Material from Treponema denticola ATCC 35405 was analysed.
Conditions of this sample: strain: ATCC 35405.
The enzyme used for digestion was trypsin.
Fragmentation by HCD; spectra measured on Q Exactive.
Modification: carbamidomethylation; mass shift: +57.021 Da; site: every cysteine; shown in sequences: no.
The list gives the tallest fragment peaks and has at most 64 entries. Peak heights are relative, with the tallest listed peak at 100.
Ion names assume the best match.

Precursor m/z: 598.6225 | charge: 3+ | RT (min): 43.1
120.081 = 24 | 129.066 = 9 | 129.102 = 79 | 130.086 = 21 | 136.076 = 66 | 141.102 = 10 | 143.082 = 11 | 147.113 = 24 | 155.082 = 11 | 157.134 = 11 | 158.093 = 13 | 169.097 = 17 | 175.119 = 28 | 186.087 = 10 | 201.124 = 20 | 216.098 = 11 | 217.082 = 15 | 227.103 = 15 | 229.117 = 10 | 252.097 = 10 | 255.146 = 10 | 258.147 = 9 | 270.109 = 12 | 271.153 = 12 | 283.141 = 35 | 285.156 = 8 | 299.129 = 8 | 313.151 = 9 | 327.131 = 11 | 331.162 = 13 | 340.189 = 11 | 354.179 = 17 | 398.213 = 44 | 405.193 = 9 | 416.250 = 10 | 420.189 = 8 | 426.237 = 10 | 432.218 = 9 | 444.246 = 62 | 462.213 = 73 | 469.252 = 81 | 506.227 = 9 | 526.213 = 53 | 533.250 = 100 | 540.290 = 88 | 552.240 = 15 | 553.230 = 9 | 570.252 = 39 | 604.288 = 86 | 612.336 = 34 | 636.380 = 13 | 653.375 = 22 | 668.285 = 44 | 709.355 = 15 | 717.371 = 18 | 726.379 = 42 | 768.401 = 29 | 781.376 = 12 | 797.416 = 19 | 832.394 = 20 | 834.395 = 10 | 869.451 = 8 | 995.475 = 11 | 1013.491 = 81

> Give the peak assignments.
175.119 y1 +R | 526.213 y4 +GM[Oxidation]M[Oxidation] | 299.129 y5 2+ +A | 668.285 y6 +A | 781.376 y7 +L | 331.162 b3 +KSD | 444.246 b4 +L | 271.153 b5 2+ +P | 612.336 b6 +A | 726.379 b7 +N | 797.416 b8 +A | 1013.491 b10 +TD | 158.093 y1-NH3 | 405.193 y3-CH4SO | 462.213 y4-CH4SO | 533.250 y5-CH4SO | 604.288 y6-CH4SO | 717.371 y7-CH4SO | 832.394 y8-CH4SO | 313.151 b3-H2O | 426.237 b4-H2O | 709.355 b7-NH3 | 995.475 b10-H2O | 416.250 a4 | 283.141 int. PAN | 354.179 int. PANA | 570.252 int. PANATD

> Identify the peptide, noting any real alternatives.
KSDLPANATDLAAGM[Oxidation]M[Oxidation]R (high)

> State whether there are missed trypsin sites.
It contains 1, located after K1.

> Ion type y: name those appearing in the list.
y1, y4, y5, y6 and y7.

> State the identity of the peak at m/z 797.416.
m/z 797.416 is identified as b8, representing the first 8 residues (KSDLPANA), charge 1+.